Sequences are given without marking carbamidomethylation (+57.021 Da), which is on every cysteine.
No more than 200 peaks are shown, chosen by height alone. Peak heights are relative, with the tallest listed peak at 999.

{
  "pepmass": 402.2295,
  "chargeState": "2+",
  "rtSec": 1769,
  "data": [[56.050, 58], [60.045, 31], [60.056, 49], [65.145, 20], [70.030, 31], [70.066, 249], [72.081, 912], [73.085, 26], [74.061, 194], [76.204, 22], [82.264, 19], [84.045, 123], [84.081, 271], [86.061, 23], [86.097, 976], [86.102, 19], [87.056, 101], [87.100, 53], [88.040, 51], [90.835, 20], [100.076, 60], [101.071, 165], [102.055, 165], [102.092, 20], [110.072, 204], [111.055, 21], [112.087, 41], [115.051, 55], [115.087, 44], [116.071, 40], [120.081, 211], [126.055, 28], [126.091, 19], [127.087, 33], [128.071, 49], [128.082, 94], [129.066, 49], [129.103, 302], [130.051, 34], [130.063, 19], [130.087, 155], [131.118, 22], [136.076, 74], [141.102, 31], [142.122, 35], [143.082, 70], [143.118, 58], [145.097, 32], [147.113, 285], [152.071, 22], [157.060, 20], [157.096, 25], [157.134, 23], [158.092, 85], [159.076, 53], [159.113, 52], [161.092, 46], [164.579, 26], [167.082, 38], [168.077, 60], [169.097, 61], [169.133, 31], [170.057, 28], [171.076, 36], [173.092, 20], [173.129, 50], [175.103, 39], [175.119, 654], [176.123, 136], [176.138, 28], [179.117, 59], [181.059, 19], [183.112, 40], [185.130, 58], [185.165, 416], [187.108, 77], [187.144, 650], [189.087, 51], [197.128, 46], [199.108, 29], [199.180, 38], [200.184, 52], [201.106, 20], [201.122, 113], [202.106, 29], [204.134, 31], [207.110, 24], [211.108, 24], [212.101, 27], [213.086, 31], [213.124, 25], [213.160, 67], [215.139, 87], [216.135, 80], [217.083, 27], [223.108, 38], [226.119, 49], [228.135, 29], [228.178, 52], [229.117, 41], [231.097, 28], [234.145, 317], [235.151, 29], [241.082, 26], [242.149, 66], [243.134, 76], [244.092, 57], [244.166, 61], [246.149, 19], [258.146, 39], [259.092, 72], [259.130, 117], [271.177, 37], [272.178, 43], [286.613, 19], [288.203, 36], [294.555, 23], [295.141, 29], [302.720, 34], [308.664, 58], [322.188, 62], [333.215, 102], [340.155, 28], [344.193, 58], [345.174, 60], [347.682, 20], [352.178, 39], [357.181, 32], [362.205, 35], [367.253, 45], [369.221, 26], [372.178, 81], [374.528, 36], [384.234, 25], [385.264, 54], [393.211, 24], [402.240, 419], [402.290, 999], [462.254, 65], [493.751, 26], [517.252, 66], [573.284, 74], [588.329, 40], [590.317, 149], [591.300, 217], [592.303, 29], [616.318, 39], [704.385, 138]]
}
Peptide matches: {"VLEEVSK": "99%"}
Calculated monoisotopic mass: 802.4436 Da | Share of listed intensity explained: 36% | Cleavages seen: 6 of 6 | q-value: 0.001 | Organism: Caenorhabditis elegans | Observed mass: 802.444 Da
Peak labels:
immonium S 60.045
immonium V 72.081
immonium V M+1 73.085
immonium E-H2O 84.045
immonium K-NH3 84.081
immonium L/I 86.097
immonium L/I M+1 87.100
immonium E 102.055
y1-H2O+ 129.103
y1-NH3+ 130.087
y1+ 147.113
a2+ 185.165
b2+ 213.160
y2-H2O+ 216.135
y2+ 234.145
y2+ M+1 235.151
y3+ 333.215
LEE internal 372.178
y4+ 462.254
y5-H2O+ 573.284
y5+ 591.300
y5+ M+1 592.303
y6+ 704.385

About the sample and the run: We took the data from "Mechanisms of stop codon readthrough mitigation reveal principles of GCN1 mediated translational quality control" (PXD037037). The study covers Caenorhabditis elegans and Homo sapiens. The protease here was trypsin. The fragmentation method was HCD, and the measurements were made on Q Exactive HF.